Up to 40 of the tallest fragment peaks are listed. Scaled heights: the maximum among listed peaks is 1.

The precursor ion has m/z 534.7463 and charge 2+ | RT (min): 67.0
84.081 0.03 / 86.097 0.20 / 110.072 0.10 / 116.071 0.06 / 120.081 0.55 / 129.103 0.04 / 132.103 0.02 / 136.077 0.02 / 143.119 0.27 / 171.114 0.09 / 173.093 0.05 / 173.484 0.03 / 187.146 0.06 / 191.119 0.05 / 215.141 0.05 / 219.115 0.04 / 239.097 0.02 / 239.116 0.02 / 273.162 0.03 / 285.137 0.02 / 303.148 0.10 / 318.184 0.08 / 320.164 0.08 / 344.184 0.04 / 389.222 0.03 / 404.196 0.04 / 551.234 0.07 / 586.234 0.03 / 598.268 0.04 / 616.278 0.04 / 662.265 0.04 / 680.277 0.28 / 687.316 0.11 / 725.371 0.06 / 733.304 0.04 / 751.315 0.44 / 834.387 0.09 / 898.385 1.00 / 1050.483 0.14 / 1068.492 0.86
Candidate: GLFAEM(ox)THF
ID confidence: 99%
Mods: oxidation on M6; Matched intensity: 85%; Backbone bonds with an ion: 6 of 8; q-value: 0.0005; Protein's organism: Homo sapiens; Order taken from the database: G1-L2, H8-F9
Interpreted peaks: 303.148 = y_2; 404.196 = y_3; 551.234 = y_4; 680.277 = y_5; 751.315 = y_6; 898.385 = y_7; 171.114 = b_2; 318.184 = b_3; 389.222 = b_4; 285.137 = y_2-H2O; 616.278 = y_5-CH4SO; 662.265 = y_5-H2O; 687.316 = y_6-CH4SO; 733.304 = y_6-H2O; 834.387 = y_7-CH4SO; 143.119 = a_2; 1068.492 = parent; 191.119 = internal-FA-CO; 219.115 = internal-FA; 239.116 = internal-TH; 86.097 = immonium L/I; 110.072 = immonium H; 120.081 = immonium F

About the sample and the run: Species of origin: Homo sapiens. The sample: run type: fraction series; strain: SK-N-MC expressing HLA-A*02:01; material: cells; health: Ewing sarcoma; treatment: untreated; extract: HLA class I peptides (bb7.2 immunoprecipitation); fraction: 9. A protease was not used on the sample before the peptides were measured. The spectra were recorded on Orbitrap Fusion.